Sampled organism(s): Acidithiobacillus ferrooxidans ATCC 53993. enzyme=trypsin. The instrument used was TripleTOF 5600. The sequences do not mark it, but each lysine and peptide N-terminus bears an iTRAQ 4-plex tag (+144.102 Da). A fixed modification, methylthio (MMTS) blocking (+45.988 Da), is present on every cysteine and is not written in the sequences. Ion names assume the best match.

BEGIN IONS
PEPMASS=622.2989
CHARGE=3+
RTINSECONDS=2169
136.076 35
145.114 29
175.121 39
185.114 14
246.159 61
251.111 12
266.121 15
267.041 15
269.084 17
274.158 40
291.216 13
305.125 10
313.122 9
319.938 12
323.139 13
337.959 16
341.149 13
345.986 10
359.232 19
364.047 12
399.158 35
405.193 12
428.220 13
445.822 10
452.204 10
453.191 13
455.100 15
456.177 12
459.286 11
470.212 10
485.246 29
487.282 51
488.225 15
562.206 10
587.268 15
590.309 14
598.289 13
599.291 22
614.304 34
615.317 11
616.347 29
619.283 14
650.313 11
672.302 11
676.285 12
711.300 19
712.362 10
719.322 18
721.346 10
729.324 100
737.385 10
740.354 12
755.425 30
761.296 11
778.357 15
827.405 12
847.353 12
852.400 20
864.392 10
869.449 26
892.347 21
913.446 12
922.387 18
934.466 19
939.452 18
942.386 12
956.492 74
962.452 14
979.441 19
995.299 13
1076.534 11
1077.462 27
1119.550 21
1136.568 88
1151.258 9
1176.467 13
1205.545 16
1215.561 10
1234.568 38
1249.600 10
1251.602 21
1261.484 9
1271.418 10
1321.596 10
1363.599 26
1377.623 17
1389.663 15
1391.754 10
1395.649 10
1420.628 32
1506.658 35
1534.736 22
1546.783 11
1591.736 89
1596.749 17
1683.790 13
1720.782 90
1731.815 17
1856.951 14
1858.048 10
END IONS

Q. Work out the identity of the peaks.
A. 136.08 (immonium Y); 175.12 (y1); 246.16 (y2); 428.22 (b3); 485.25 (b4); 616.35 (y5); 711.30 (b6-H2O); 729.32 (b6); 755.43 (y6-NH3); 869.45 (y7-NH3); 956.49 (y8-NH3); 1119.55 (y9-NH3); 1136.57 (y9); 1234.57 (y10-NH3); 1251.60 (y10); 1363.60 (y11-NH3); 1420.63 (y12-NH3); 1506.66 (b12); 1534.74 (y13); 1591.74 (y14)

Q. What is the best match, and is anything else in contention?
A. EGPGEDYSNREQIAR - 99%